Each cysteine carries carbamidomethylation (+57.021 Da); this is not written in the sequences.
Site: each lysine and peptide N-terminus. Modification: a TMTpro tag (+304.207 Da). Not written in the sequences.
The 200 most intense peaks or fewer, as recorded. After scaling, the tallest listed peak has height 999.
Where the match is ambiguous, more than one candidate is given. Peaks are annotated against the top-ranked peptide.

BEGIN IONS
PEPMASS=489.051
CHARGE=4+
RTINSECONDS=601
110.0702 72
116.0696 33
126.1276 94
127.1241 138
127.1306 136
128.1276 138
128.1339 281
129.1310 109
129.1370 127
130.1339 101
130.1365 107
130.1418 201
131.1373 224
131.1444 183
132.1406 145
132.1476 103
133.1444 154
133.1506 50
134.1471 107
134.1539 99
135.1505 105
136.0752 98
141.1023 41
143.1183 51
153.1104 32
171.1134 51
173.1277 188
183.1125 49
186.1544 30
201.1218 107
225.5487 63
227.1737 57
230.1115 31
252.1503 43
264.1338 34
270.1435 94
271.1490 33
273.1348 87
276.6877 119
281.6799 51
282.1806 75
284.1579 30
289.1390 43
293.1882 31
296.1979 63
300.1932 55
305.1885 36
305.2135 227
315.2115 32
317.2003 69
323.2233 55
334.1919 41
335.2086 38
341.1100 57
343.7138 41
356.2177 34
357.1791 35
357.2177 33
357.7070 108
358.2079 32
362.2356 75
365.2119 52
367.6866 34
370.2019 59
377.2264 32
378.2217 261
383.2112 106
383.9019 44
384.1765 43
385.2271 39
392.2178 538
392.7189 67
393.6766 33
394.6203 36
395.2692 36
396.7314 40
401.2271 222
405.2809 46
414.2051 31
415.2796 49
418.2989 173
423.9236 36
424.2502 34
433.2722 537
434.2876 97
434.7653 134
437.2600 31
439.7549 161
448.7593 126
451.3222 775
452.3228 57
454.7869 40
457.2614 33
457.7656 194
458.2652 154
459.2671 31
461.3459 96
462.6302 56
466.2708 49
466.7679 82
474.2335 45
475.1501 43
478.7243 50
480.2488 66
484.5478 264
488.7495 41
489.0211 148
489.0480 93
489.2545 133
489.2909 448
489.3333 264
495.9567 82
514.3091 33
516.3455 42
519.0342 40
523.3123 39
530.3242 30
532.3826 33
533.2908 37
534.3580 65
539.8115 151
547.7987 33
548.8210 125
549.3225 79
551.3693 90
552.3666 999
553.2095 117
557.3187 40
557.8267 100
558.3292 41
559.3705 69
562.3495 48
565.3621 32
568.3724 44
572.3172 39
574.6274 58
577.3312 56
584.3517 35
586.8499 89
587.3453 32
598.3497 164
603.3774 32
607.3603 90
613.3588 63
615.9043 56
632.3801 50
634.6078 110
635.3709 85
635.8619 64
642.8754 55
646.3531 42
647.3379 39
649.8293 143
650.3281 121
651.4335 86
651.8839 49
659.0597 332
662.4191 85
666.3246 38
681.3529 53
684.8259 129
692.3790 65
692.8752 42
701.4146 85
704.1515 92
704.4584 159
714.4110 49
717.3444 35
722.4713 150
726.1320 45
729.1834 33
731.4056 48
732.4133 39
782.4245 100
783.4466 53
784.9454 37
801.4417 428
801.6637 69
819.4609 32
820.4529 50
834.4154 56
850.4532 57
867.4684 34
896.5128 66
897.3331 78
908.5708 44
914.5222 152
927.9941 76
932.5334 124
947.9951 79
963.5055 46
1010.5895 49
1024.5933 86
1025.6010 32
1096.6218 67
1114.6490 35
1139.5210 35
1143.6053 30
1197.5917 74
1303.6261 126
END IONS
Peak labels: 451.3222 (y1); 552.3666 (y2); 276.6877 (y2^2); 651.4335 (y3); 722.4713 (y4); 908.5708 (y6); 454.7869 (y6^2); 362.2356 (b1); 433.2722 (b2); 530.3242 (b3); 932.5334 (b7); 434.2876 (y1-NH3); 534.3580 (y2-H2O); 704.4584 (y4-H2O); 613.3588 (b4-H2O); 714.4110 (b5-H2O); 801.4417 (b6-H2O); 914.5222 (b7-H2O); 1114.6490 (b9-H2O); 405.2809 (a2); 484.5478 (precursor-H2O^4); 489.0480 (precursor^4); 270.1435 (int. APT); 282.1806 (int. ISV-H2O); 300.1932 (int. ISV); 305.2135 (intact tag); 126.1276 (tag reporter); 127.1241 (tag reporter); 127.1306 (tag reporter); 128.1276 (tag reporter); 128.1339 (tag reporter); 129.1310 (tag reporter); 129.1370 (tag reporter); 130.1339 (tag reporter); 130.1365 (tag reporter); 130.1418 (tag reporter); 131.1373 (tag reporter); 131.1444 (tag reporter); 132.1406 (tag reporter); 132.1476 (tag reporter); 133.1444 (tag reporter); 133.1506 (tag reporter); 134.1471 (tag reporter); 134.1539 (tag reporter); 135.1505 (tag reporter); 271.1490 (int. APT 13C); 452.3228 (y1 13C)
Best match: GAPTTSLISVAVTK
Estimated probability: 99%
Mods: only the fixed ones
Molecular formula: C75[13C]14H155N17[15N]4O26
Monoisotopic mass: 1952.1803 Da
Bonds covered: 9 of 13
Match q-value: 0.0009
Source protein: Alpha-aminoadipic semialdehyde dehydrogenase (ALDH7A1, P49419)
Order taken from the database: T4-L7, S9-V10

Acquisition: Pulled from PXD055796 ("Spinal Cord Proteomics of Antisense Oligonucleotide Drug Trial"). The sample originates from Homo sapiens. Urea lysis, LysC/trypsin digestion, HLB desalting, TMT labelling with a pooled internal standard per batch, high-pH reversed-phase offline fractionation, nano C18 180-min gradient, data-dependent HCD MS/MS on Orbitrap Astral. Sample details: run type: fraction series; material: spinal cord tissue; extract: high-pH reversed-phase peptide fraction; fraction: 25. Protease used: trypsin. Measured on Orbitrap Astral (HCD).